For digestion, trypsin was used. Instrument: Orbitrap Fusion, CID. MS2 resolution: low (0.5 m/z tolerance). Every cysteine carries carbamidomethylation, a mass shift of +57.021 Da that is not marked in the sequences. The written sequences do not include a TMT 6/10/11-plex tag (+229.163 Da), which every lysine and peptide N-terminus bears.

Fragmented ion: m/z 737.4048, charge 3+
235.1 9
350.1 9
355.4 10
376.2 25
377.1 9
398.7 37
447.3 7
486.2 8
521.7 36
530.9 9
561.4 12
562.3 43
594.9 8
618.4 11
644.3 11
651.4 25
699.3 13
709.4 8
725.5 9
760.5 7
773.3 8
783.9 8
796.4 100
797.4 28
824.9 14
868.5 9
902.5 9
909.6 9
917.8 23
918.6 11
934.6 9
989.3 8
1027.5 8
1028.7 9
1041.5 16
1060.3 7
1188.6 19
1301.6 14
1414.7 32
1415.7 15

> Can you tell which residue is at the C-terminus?
Residue: lysine (K).

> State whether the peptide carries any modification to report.
None to report.

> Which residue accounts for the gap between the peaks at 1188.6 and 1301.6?
The distance between the peaks is 113.0, which fits the residue mass of leucine or isoleucine (L/I), 113.1.

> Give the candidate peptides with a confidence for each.
LWDEESAQLLPHWK (secure)

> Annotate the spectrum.
796.4 → y4
562.3 → y2
398.7 → y4++
521.7 → b7-H2O++
1414.7 → b10
797.4 → y4 isotope
376.2 → y1
651.4 → b9++
917.8 → b13++
1188.6 → b8
1415.7 → b10 isotope
1301.6 → b9
824.9 → b12++
699.3 → y3
561.4 → y12+++
644.3 → b3
377.1 → y1 isotope
530.9 → b7++
902.5 → b5
934.6 → y13++
350.1 → y3++
909.6 → y5
783.9 → y11++
989.3 → b6
594.9 → b8++
773.3 → b4
1060.3 → b7